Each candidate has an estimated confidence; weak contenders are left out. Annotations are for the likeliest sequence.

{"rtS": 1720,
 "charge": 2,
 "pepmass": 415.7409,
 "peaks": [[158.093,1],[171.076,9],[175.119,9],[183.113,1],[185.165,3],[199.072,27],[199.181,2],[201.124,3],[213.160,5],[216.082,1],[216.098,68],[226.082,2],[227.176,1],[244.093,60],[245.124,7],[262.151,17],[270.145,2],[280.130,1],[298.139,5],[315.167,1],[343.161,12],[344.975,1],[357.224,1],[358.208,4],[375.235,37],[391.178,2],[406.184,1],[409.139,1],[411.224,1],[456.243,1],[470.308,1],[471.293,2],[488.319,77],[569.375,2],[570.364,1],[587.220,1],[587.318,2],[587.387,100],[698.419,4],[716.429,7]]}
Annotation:
175.119,y1
262.151,y2
375.235,y3
488.319,y4
587.387,y5
716.429,y6
244.093,b2
343.161,b3
456.243,b4
158.093,y1-NH3
245.124,y2-NH3
357.224,y3-H2O
358.208,y3-NH3
470.308,y4-H2O
471.293,y4-NH3
569.375,y5-H2O
570.364,y5-NH3
698.419,y6-H2O
226.082,b2-H2O
216.098,a2
315.167,a3
183.113,internal-IS-H2O
185.165,internal-VL-CO
199.181,internal-LI-CO
201.124,internal-IS
213.160,internal-VL
227.176,internal-LI
Sequence: (+57.02)-GEVLISR
Posterior probability: 0.85
Also possible: none close
Mods: carbamidomethylation on the N-terminus
Formula: C35H63N11O12
Calculated monoisotopic mass: 829.4658 Da
Precursor mass error: +1.8 ppm
Matched intensity: 89%
Bond coverage: 6 of 6
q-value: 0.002
Precursor neutral mass: 829.467 Da
Residues whose order the peaks leave open: none

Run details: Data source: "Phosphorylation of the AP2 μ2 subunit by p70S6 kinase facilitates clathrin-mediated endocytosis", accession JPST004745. Sample species: Rattus rattus. The study asks whether p70S6 kinase phosphorylates the μ2 subunit (Ap2m1) of the endocytic adaptor complex AP2. Conditions of this sample: treatment: vehicle (DMSO). Proteolysis was carried out with trypsin. Acquired on LTQ Orbitrap Elite with HCD.